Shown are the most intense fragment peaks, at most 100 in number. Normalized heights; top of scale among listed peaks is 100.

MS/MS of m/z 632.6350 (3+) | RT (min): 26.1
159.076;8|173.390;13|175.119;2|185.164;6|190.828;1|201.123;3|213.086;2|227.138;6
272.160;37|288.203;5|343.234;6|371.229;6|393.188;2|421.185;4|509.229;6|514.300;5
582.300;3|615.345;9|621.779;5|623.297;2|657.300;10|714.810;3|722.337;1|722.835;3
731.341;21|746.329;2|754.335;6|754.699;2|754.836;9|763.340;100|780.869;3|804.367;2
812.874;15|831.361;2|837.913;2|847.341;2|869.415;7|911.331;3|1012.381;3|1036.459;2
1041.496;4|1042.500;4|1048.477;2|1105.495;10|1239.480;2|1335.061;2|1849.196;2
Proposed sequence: SALVPDAHGGNM(ox)DTPELR (confident)
PTMs: oxidation on M12; Chemical formula: C78H126N24O29S; Calculated mass: 1894.8843 Da; Error: -0.6 ppm; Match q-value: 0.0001; Measured neutral mass: 1894.883 Da
Fragment matches:
ion	m/z
y14++	763.340
b3	272.160
y14-CH4SO++	731.341
y15++	812.874
y10	1105.495
y12++	657.300
y14-H2O++ 13C	754.836
y5	615.345
b2	159.076
y16++	869.415
a4	343.234
y14-H2O++	754.335
b4	371.229
y2	288.203
y11++	621.779
y4	514.300
y10-CH4SO 13C	1042.500
int. PDAH	421.185
y10-CH4SO	1041.496
y15-CH4SO++	780.869
y13++	714.810
y15-NH3++	804.367
y1	175.119
y9	1048.477
int. PD	213.086

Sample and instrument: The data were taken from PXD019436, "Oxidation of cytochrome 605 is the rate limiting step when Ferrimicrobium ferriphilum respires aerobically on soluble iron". Sample: Ferrimicrobium acidiphilum DSM 19497. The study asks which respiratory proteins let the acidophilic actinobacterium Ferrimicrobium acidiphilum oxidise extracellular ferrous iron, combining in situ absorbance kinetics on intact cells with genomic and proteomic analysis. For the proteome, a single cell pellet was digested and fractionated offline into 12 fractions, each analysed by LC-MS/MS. enzyme=trypsin. How were the spectra acquired? On Orbitrap Fusion, using HCD.